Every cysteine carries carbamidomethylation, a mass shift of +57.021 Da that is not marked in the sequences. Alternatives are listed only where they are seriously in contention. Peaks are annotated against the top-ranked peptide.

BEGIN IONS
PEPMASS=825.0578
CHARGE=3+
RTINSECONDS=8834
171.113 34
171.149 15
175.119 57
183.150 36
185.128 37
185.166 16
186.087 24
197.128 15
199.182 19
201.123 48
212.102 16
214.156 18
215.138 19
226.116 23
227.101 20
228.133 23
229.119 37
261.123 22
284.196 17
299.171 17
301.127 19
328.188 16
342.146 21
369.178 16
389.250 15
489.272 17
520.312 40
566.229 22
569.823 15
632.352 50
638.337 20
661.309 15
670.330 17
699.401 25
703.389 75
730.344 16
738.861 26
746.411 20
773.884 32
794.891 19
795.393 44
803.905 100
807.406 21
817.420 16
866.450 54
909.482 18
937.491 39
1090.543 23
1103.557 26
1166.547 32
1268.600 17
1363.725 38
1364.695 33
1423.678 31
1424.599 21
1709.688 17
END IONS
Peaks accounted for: y1 at 175.119, y3 at 389.250, y5 at 632.352, y6 at 703.389, y7 at 866.450, y8 at 937.491, y11 at 1166.547, b2 at 171.113, b3 at 228.133
Ranking:
  VAGYTLWNWDTGGDAYAGWITR 90%
Modifications: none
Precursor error: +0.7 ppm
Intensity explained: 25%
Bonds covered: 9 of 21
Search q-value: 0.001
Protein's organism: Cupriavidus metallidurans
Neutral mass: 2472.152 Da
Residues whose order the peaks leave open: V1-A2, Y4-T11, G12-D14, G18-W19, I20-T21

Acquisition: Sample species: Cupriavidus metallidurans CH34. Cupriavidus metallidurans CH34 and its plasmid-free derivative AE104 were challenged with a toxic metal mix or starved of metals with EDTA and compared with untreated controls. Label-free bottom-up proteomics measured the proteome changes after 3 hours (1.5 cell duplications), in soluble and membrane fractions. Recorded for this sample: medium: Tris-buffered mineral salt medium with sodium gluconate. Proteins were cut into peptides with trypsin. MS2 spectra: HCD, acquired on Orbitrap Exploris 480.